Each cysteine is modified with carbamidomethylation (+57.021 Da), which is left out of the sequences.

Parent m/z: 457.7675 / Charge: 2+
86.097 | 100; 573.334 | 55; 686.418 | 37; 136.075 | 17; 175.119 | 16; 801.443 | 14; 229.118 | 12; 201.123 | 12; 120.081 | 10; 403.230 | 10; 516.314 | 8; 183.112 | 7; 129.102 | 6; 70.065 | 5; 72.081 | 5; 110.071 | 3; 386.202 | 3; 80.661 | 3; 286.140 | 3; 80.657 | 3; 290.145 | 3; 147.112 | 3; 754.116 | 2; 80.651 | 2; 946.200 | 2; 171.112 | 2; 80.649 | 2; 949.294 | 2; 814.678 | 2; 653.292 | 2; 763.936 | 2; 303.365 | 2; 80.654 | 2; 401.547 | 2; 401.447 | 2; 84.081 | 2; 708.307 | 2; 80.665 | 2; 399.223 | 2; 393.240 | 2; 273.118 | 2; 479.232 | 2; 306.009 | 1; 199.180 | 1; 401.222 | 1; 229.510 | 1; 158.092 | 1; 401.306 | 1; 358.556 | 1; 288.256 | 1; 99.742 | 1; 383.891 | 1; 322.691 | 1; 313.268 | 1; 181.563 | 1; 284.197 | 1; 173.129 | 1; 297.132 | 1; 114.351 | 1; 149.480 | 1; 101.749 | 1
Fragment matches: 175.119 (y1 +R); 290.145 (y2 +D); 403.230 (y3 +L); 516.314 (y4 +L); 573.334 (y5 +G); 686.418 (y6 +I); 801.443 (y7 +D); 401.222 (y7^2); 229.118 (b2 +LD); 399.223 (b4 +IG); 158.092 (y1-17); 273.118 (y2-17); 386.202 (y3-17); 201.123 (a2); 171.112 (int(IG)); 284.197 (int(IGL)); 286.140 (int(DIG)); 86.097 (L/I immonium)
Match: LDIGLLDR
Confidence in the match: 99%
Mods: none
Formula: C40H71N11O13
Calculated monoisotopic mass: 913.5233 Da
Precursor error: -3.1 ppm
Explained intensity: 71%
Source protein: Exportin-1 (A0A3Q0KKU4)
Species: Schistosoma mansoni
Measured neutral mass: 913.520 Da

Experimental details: The sample was taken from Schistosoma mansoni. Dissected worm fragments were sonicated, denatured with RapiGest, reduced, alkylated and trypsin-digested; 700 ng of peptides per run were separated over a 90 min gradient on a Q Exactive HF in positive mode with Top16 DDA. Sample conditions: material: esophageal fragment of adult worm; time: adult, 45 days after mouse infection. The digesting enzyme was trypsin. Instrument of acquisition: Q Exactive HF.